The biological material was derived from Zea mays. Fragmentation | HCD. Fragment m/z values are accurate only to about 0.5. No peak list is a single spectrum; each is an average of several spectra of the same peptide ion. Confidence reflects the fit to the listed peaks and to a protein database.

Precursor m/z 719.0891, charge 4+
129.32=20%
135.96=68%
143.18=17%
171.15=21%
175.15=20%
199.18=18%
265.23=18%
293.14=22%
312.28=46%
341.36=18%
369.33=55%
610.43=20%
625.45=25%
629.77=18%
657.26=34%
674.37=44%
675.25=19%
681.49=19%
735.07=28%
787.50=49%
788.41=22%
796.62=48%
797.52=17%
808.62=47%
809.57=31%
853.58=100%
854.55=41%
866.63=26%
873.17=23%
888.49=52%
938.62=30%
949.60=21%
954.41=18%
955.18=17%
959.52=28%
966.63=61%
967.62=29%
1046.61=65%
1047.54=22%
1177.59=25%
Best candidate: RVIPGSADGLYEFGSFMSATLSC[Carbamidomethyl]DHR
Match confidence: 99%
PTMs: carbamidomethylation on C23 | Molecular formula: C124H189N35O40S2 | Intensity explained: 74% | Stretches of unproven order: R1-I3, P4-S6, G14-F16, S22-D24
Interpreted peaks: y_1 175.15, y_2 312.28, a_3 or b_7++ 341.36, b_3 369.33, b_6 610.43, b_12++ 629.77, y_5 674.37, y_5 M+1 675.25, b_7 681.49, y_13++ 735.07, y_6 787.50, y_6 M+1 788.41, b_8 796.62, b_8 M+1 797.52, y_14++ 808.62, b_9 853.58, b_9 M+1 854.55, y_15++ 873.17, y_7 888.49, a_10 938.62, y_16++ 954.41, y_8 959.52, b_10 966.63, b_10 M+1 967.62, y_9 1046.61, y_9 M+1 1047.54, y_10 1177.59